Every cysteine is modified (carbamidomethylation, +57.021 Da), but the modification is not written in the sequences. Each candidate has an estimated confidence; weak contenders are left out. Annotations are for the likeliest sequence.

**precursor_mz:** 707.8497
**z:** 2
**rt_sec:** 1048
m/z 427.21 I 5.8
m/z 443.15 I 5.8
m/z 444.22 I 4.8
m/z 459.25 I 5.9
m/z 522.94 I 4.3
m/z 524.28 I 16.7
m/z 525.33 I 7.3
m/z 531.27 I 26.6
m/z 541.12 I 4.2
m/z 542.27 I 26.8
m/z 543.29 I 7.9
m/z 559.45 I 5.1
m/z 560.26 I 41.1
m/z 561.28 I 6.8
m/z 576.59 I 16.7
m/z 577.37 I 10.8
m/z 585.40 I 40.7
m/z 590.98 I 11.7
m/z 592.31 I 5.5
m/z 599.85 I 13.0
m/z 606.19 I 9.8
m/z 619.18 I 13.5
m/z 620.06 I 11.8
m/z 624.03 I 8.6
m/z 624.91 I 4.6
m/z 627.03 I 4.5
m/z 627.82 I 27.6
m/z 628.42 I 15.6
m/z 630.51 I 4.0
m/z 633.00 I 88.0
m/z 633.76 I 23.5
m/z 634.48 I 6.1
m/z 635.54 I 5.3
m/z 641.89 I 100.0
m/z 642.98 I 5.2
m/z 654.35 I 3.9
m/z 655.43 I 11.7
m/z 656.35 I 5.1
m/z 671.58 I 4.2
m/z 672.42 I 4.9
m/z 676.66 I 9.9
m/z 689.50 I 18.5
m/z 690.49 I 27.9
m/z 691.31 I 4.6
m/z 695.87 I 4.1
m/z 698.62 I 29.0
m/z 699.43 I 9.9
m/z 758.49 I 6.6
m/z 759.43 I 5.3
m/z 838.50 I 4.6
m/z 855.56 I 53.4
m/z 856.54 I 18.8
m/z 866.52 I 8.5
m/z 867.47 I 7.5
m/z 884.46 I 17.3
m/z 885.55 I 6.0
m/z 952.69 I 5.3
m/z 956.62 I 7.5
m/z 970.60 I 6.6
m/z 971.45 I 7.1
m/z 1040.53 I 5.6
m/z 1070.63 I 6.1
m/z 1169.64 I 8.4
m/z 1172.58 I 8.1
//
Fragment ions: {"531.27": "y4", "630.51": "y5 +V", "758.49": "y6 +Q", "855.56": "y7 +P", "956.62": "y8 +T", "1070.63": "y9 +N", "599.85": "y10^2 +Q", "459.25": "b4", "560.26": "b5 +T", "884.46": "b8 +PQV", "1040.53": "b9 +R", "1169.64": "b10 +E", "585.40": "b10^2", "641.89": "b11^2 +I", "838.50": "y7-NH3", "542.27": "b5-H2O", "866.52": "b8-H2O", "561.28": "b5+i", "856.54": "y7+i", "885.55": "b8+i"}
ID: SEQNTPQVREIN (confidence 0.99)
Mods: none
Precursor error: +0.0 ppm
Bonds covered: 10 of 11
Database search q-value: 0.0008
Protein: DNA gyrase subunit A (gyrA, P05653)
Location: 2-13
Observed mass: 1413.685 Da

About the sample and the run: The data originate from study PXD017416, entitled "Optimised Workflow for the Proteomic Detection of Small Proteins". The sample was obtained from Bacillus subtilis subsp. subtilis str. 168. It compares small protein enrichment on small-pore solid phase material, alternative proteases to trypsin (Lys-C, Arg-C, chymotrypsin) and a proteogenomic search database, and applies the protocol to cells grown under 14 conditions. The sample: strain: 168 trp+; material: cells (intracellular proteins); extract: Lys-C digest; method: LTQ Orbitrap Elite, CID. Proteins were digested with trypsin. Spectra were acquired by CID fragmentation. Fragment tolerance: 0.5 m/z.